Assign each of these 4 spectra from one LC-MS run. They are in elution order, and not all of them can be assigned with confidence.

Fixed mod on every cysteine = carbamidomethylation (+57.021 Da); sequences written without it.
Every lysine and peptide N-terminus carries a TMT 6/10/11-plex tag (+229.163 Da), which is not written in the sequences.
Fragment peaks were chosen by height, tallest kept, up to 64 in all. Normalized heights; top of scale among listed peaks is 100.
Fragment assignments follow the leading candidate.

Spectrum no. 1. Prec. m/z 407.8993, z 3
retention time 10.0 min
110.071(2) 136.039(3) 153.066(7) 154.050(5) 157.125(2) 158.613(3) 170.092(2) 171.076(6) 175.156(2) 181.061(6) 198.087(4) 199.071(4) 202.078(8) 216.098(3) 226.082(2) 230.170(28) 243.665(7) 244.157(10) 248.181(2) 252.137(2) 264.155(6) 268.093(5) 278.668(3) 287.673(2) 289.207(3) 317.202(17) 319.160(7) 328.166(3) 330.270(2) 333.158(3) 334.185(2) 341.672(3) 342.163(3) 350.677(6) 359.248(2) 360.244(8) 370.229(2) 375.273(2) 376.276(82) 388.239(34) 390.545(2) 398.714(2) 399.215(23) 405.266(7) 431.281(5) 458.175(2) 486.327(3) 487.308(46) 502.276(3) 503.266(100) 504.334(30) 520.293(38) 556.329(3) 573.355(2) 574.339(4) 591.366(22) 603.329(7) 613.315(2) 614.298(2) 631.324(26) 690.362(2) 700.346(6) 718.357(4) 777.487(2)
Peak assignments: y1 (376.276), y2 (504.334), y3 (591.366), b1 (317.202), b2 (388.239), b3 (503.266), b4 (631.324), b5 (718.357), y1-NH3 (359.248), y2-H2O (486.327), y2-NH3 (487.308), y2-NH3++ (244.157), y3-H2O (573.355), y3-NH3 (574.339), y3-NH3++ (287.673), b2-H2O (370.229), b4-H2O (613.315), b4-NH3 (614.298), b5-H2O (700.346), a1 (289.207), a2 (360.244), a4 (603.329), a5 (690.362), internal QS-H2O (198.087), internal QS (216.098), tag ion (230.170)
Proposed sequence: SADQSQK, highly likely, 95%
Calculated mass: 1220.6767 Da
Error: -0.5 ppm
Matched intensity: 70%
Cleavages seen: 6 of 6
Protein: Tetratricopeptide repeat protein (EU348_00025, A0A411DH07)

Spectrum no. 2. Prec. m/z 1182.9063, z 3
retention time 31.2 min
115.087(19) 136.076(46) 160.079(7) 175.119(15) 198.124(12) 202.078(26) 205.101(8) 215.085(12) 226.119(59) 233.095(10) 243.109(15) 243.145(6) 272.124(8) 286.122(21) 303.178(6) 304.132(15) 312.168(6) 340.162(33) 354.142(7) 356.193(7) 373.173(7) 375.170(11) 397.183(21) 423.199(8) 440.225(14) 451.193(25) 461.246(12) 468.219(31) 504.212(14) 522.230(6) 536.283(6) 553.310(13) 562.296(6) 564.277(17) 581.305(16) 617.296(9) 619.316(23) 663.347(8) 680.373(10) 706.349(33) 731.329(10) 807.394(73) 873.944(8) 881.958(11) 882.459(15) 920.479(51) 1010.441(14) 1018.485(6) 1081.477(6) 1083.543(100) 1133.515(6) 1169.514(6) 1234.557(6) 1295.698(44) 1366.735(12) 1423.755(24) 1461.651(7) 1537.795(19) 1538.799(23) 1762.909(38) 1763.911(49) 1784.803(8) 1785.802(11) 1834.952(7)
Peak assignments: none made
Proposed sequence: unassigned

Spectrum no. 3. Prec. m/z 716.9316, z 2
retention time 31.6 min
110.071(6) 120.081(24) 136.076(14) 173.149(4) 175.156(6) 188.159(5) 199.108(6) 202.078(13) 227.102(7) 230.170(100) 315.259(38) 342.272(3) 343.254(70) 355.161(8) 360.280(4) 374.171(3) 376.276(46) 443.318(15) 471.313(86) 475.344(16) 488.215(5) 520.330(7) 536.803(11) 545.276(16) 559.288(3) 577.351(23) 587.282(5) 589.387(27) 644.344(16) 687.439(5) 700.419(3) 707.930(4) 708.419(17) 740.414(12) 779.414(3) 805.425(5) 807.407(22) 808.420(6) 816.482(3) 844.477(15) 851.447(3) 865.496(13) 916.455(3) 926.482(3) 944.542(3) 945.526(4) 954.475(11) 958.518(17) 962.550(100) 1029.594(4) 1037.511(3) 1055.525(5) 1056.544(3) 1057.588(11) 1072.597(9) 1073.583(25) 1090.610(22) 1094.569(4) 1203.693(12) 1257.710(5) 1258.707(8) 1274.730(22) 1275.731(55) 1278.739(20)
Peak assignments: y1 (376.276), y2 (475.344), y3 (589.387), y5 (865.496), y6 (962.550), y7 (1090.610), b1 (343.254), b2 (471.313), b5 (844.477), b6 (958.518), b7 (1057.588), y4-H2O (700.419), y6-H2O (944.542), y6-NH3 (945.526), y7-H2O (1072.597), y7-NH3 (1073.583), y7-H2O++ (536.803), a1 (315.259), a2 (443.318), a5 (816.482), a7 (1029.594), precursor-H2O++ (707.930), precursor-NH3++ (708.419), internal PFE (374.171), internal PFEN (488.215), internal PFENV (587.282), immonium F (120.081), tag ion (230.170)
Proposed sequence: IQPFENVK, highly likely, 85%
Calculated mass: 1431.8491 Da
Error: -0.3 ppm
Matched intensity: 66%
Cleavages seen: 6 of 7
Likely co-fragmented peptide: AEDVYFTPEQYGGSK, charge 3, m/z 717.03; its peaks: y3 (520.330), b3 (545.276), y4 (577.351), b4 (644.344), y5 (740.414), b5 (807.407), b6 (954.475), b7 (1055.525), y8 (1094.569)

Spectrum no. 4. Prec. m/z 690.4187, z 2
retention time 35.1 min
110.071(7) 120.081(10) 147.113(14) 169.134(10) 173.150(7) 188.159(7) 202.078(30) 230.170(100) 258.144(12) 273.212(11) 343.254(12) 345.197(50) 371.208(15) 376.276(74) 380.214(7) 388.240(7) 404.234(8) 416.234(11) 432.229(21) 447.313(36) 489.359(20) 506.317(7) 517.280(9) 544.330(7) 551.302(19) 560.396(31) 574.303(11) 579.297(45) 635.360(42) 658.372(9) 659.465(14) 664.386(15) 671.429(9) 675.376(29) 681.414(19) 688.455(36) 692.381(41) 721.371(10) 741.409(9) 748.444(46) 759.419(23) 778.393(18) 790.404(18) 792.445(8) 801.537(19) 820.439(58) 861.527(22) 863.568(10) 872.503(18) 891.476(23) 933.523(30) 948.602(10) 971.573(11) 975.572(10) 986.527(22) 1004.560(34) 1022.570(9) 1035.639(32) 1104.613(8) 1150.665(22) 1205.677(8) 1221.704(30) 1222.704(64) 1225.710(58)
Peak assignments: y1 (376.276), y2 (489.359), y4 (659.465), y8 (1035.639), b1 (345.197), b2 (416.234), b3 (517.280), b4 (574.303), b5 (721.371), b6 (778.393), b7 (891.476), b8 (1004.560), a2 (388.240), precursor-H2O++ (681.414), immonium F (120.081), tag ion (230.170)
Proposed sequence: DATGFGILK, highly likely, 95%
Calculated mass: 1378.8226 Da
Error: +0.2 ppm
Matched intensity: 31%
Cleavages seen: 8 of 8
Likely co-fragmented peptide: DSFIQLAK, charge 2, m/z 690.42; its peaks: b2 (432.229), y2 (447.313), y3 (560.396), b3 (579.297), y4 (688.455), b4 (692.381), y5 (801.537), b5 (820.439), b6 (933.523), y6 (948.602)

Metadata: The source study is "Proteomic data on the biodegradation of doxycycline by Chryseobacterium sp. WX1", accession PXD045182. The sample is from Chryseobacterium sp. P567. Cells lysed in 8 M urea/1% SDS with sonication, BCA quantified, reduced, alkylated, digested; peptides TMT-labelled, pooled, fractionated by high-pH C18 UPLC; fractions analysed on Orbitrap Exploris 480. Conditions of this sample: strain: WX1; material: cells; time: 24 h; medium: doxycycline degradation medium. The proteins had been digested by trypsin. Fragmentation by HCD; spectra measured on Orbitrap Exploris 480.